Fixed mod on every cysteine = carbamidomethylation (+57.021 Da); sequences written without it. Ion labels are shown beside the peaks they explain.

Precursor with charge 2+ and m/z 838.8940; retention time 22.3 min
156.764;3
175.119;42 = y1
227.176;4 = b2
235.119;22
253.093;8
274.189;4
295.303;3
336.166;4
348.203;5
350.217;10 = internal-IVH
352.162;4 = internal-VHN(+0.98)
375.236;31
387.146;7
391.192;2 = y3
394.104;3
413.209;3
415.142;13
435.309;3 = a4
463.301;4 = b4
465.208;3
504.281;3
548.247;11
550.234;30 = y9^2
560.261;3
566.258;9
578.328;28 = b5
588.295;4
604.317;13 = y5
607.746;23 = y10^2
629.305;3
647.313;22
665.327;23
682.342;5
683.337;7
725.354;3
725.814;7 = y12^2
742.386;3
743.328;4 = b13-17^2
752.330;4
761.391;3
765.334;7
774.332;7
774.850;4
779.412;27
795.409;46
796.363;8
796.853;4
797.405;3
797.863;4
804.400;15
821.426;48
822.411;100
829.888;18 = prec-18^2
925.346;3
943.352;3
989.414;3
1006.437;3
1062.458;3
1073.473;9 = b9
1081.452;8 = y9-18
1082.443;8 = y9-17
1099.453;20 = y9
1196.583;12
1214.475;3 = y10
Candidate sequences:
  LIVHN(+0.98)GYCDGRSER (0.75)
Precursor neutral mass: 1675.773 Da

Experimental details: Biological source: Homo sapiens. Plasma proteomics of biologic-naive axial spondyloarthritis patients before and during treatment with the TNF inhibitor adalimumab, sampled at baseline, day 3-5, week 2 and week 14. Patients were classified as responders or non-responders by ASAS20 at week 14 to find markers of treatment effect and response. Protease: trypsin. Mass spectrometer used: Q Exactive HF.